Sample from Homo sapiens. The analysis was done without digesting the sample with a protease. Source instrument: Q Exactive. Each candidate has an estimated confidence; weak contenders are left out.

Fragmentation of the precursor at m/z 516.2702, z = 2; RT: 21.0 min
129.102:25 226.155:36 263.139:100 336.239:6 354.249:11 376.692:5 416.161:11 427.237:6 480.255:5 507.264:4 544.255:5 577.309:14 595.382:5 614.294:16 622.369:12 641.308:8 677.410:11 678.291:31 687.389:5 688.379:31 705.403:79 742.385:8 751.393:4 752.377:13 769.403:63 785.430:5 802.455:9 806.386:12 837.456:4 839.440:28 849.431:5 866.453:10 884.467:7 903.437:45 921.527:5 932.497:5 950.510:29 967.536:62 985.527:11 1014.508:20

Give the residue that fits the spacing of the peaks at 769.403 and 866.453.
The gap comes to 97.050. The residue that fits is proline (P), residue mass 97.053.

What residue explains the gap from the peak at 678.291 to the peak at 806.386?
Observed 128.095, residue mass 128.095, matched to lysine (K).

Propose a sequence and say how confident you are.
KPKPGNM(+15.99)PF
Match confidence: very strong

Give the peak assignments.
226.155 -> b2, 263.139 -> y2, 336.239 -> b3-H2O, 354.249 -> b3, 376.692 -> b7-NH3 2+, 416.161 -> int PGNM(+15.99), 507.264 -> precursor-H2O 2+, 614.294 -> y6-CH4SO, 622.369 -> b6, 641.308 -> int PKPGNM(+15.99), 678.291 -> y6, 705.403 -> b7-CH4SO, 742.385 -> y7-CH4SO, 751.393 -> b7-H2O, 752.377 -> b7-NH3, 769.403 -> b7, 802.455 -> b8-CH4SO, 806.386 -> y7, 839.440 -> y8-CH4SO, 849.431 -> b8-NH3, 866.453 -> b8, 903.437 -> y8

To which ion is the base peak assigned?
m/z 263.139 = y2; the last 2 residues (PF), charge 1+.

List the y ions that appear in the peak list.
y2, y6, y7 and y8.

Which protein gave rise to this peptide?
Mastermind-like protein 1 (MAML1, Q92585), residues 561 to 569.

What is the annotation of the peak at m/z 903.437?
The identity of the m/z 903.437 peak is y8: the last 8 residues (PKPGNMPF), charge 1+.